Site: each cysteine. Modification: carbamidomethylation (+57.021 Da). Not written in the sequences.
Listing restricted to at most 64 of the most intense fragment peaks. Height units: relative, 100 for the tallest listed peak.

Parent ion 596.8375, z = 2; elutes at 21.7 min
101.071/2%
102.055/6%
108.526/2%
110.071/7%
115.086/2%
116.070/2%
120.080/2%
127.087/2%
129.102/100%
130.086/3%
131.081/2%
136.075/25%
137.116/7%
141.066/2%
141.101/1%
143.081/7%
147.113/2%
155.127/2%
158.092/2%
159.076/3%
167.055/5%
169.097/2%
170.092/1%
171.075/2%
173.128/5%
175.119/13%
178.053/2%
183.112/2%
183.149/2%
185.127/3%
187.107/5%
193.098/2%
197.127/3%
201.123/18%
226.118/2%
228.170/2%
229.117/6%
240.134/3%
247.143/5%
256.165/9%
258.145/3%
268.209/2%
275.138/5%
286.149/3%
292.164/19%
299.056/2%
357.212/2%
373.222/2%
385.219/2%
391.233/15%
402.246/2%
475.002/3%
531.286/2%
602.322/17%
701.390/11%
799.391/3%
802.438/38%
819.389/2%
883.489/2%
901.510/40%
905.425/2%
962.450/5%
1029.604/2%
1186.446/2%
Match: YKVTVAEVQR
Match confidence: confident, 99%
Chemical formula: C53H89N15O16 | Calculated monoisotopic mass: 1191.6612 Da | Intensity explained: 53% | Cleavages seen: 8 of 9
Matched peaks:
101.071/2% Imm-Q
102.055/6% Imm-E
108.526/2% none
110.071/7% none
115.086/2% none
116.070/2% none
120.080/2% none
127.087/2% none
129.102/100% none
130.086/3% none
131.081/2% none
136.075/25% Imm-Y
137.116/7% none
141.066/2% none
141.101/1% none
143.081/7% none
147.113/2% none
155.127/2% none
158.092/2% y1-NH3
159.076/3% none
167.055/5% none
169.097/2% none
170.092/1% none
171.075/2% none
173.128/5% int. VT-CO
175.119/13% y1
178.053/2% none
183.112/2% int. VT-H2O
183.149/2% none
185.127/3% none
187.107/5% none
193.098/2% none
197.127/3% none
201.123/18% int. VT
226.118/2% none
228.170/2% int. KV
229.117/6% int. EV
240.134/3% none
247.143/5% none
256.165/9% none
258.145/3% none
268.209/2% none
275.138/5% b2-NH3
286.149/3% y2-NH3
292.164/19% b2
299.056/2% none
357.212/2% none
373.222/2% b3-H2O
385.219/2% y3-NH3
391.233/15% b3
402.246/2% y3
475.002/3% none
531.286/2% y4
602.322/17% y5
701.390/11% y6
799.391/3% none
802.438/38% y7
819.389/2% none
883.489/2% y8-H2O
901.510/40% y8
905.425/2% none
962.450/5% none
1029.604/2% y9
1186.446/2% none

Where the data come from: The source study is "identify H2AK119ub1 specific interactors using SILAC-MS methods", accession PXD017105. Organism(s): Homo sapiens. Sample conditions: strain: HEK293T; material: nuclear extract pull-down; extract: mononucleosome pull-down, in-gel digest; bait: H2AK119ub1 mononucleosome and unmodified H2A mononucleosome mixed. The peptides come from proteins digested with trypsin. For these measurements the instrument was Q Exactive and fragmentation was done by HCD.